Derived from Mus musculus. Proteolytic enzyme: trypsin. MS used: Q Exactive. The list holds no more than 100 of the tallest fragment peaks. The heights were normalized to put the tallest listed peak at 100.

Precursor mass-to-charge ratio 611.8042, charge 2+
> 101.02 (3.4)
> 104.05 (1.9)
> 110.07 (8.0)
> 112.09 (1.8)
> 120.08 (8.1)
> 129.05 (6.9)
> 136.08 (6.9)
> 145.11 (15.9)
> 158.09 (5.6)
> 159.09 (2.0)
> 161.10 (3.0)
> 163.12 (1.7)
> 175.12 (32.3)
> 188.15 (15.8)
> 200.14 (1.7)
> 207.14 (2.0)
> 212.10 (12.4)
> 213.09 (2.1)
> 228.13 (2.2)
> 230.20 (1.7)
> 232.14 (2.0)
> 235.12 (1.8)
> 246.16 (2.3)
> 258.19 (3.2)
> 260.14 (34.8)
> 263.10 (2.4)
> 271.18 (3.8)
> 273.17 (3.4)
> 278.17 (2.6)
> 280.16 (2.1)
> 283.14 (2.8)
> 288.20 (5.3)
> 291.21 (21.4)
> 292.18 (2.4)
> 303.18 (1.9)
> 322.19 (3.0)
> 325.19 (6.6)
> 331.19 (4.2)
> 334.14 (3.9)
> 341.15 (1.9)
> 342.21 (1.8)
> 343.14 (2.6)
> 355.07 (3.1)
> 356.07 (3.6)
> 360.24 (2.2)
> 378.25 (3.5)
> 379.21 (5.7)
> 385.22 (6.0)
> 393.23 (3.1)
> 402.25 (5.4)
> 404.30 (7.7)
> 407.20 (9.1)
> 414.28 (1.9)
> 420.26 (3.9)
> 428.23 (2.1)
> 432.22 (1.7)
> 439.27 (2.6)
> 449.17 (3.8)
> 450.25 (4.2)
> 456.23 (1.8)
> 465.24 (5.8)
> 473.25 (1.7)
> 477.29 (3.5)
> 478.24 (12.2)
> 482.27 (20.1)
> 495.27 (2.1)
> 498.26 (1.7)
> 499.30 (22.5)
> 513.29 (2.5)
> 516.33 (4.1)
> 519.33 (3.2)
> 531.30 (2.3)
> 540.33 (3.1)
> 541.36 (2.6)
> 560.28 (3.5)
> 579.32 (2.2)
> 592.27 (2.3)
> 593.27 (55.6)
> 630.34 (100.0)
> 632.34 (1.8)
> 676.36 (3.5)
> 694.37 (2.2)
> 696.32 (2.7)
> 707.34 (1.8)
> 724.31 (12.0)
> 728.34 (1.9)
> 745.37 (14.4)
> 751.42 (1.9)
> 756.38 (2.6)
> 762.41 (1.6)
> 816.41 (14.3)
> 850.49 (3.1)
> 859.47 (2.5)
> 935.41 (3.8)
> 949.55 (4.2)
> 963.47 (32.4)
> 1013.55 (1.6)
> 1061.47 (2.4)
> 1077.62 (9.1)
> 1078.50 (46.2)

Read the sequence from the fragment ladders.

A precursor at m/z 611.8042 with charge 2+ means a neutral mass of 1221.594 Da.

y fragments, read from the C-terminus, starting with one water and one proton (19.018):
y1 175.12: +156.10 = R
y2 288.20: +113.08 = L/I
y3 402.25: +114.05 = N
y4 499.30: +97.05 = P
y5 630.34: +131.04 = M
y6 745.37: +115.03 = D
y7 816.41: +71.04 = A
y8 963.47: +147.06 = F
Difference between MH+ and the last y ion: 259.13 = D with the terminal +144.10

b ions: N-terminus first, starting mass one proton (1.007):
b1 260.14: +259.13 = D with the terminal +144.10
b2 407.20: +147.06 = F
b3 478.24: +71.04 = A
b4 593.27: +115.03 = D
b5 724.31: +131.04 = M
b7 935.41: +211.10 = a gap that could be N + P
Step from the final b ion to the whole peptide (MH+ - H2O): 269.18 = a gap that could be L/I + R

The peptide comes out as (+144.10)-DFADMPNLR, calculated mass 1221.593 Da. These steps cannot tell L from I.

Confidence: confident
Peak assignments:
630.34	y(5)
593.27	b(4)
260.14	b(1)
963.47	y(8)
175.12	y(1)
499.30	y(4)
482.27	y(4)-NH3
145.11	whole tag
745.37	y(6)
816.41	y(7)
212.10	internal-PN
478.24	b(3)
724.31	b(5)
407.20	b(2)
120.08	Imm-F
325.19	internal-PNL
385.22	y(3)-NH3
379.21	a(2)
158.09	y(1)-NH3
402.25	y(3)
288.20	y(2)
450.25	a(3)
334.14	internal-FAD
935.41	b(7)
271.18	y(2)-NH3
696.32	a(5)
343.14	internal-MPN
228.13	internal-NL
232.14	a(1)
728.34	y(6)-NH3
104.05	Imm-M
456.23	internal-MPNL
112.09	Imm-R-NH3
200.14	internal-NL-CO